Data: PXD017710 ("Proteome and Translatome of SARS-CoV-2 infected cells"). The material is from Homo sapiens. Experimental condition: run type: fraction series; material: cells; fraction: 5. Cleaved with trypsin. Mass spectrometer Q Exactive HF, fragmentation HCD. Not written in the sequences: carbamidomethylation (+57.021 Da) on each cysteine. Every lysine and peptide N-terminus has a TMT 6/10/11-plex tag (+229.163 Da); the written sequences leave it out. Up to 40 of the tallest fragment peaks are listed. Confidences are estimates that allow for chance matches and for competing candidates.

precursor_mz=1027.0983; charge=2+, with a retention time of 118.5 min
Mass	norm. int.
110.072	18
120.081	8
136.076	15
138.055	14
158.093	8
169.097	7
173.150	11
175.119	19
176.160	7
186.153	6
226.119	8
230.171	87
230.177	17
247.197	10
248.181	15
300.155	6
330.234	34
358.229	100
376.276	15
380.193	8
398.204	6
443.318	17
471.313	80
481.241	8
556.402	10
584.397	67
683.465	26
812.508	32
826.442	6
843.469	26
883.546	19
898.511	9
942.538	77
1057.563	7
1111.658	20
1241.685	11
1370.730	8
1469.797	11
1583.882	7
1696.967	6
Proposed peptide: QLLVEAIDVPAGTATLGR
Match confidence: 0.99
Modifications: only the fixed ones
Monoisotopic mass: 2052.1782 Da
Precursor error: +1.9 ppm
Cleavages seen: 10 of 17
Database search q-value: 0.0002
Organism: Homo sapiens
Measured neutral mass: 2052.182 Da
Fragment annotation: 158.093 [y1-NH3], 169.097 [internal PA], 175.119 [y1], 226.119 [internal PAG], 230.171 [intact tag], 300.155 [internal VEA], 330.234 [a1], 358.229 [b1], 398.204 [internal PAGTA], 443.318 [a2], 471.313 [b2], 556.402 [a3], 584.397 [b3], 683.465 [b4], 812.508 [b5], 826.442 [y9-NH3], 843.469 [y9], 883.546 [b6], 942.538 [y10], 1057.563 [y11], 1111.658 [b8], 1241.685 [y13], 1370.730 [y14], 1469.797 [y15]